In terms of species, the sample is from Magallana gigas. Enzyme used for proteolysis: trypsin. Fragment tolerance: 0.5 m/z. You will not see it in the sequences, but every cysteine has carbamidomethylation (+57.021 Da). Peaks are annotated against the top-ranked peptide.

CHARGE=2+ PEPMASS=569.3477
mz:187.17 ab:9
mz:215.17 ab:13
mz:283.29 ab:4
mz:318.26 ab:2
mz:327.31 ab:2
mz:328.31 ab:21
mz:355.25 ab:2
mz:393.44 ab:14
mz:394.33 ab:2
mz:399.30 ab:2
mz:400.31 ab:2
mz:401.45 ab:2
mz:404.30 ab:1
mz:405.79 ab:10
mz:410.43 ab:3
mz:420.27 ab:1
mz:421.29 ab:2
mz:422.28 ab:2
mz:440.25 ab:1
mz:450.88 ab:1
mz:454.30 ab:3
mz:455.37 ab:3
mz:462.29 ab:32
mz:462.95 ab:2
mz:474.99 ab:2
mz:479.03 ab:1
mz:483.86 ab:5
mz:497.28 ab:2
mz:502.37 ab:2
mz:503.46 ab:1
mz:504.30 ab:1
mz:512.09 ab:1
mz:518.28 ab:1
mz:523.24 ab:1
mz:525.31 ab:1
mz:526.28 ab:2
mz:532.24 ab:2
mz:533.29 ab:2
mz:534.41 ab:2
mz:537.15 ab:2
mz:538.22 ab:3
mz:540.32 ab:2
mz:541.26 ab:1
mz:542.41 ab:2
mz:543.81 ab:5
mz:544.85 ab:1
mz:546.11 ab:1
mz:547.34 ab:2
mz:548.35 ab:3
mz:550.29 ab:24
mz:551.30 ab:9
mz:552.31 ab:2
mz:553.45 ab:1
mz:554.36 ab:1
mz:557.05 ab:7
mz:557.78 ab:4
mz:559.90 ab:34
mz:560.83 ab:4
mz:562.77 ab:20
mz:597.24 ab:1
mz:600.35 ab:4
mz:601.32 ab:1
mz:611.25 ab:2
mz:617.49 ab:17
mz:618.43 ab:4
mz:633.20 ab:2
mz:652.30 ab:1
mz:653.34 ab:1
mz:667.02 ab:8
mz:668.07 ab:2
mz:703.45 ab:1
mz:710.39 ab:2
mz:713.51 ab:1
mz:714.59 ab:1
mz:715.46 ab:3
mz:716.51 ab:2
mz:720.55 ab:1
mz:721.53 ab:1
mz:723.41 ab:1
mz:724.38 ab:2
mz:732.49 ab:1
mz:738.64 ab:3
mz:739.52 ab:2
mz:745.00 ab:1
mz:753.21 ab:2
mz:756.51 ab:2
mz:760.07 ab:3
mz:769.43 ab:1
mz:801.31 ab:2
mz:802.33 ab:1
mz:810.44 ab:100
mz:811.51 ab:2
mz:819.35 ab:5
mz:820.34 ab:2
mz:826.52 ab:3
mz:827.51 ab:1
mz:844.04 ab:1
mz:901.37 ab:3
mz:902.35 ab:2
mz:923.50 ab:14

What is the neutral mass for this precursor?
1136.681 Da, found by subtracting 1.00728 from the m/z and multiplying the difference by 2.

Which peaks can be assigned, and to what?
  600.35 y6
  810.44 y8
  405.79 y8++
  923.50 y9
  462.29 y9++
  215.17 b2
  328.31 b3
  538.22 b5
  617.49 b6-H2O
  187.17 a2
  559.90 precursor-H2O++
  601.32 y6 isotope
  618.43 b6-H2O isotope
  811.51 y8 isotope

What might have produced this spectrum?
TLLPLPVGAEK (98%)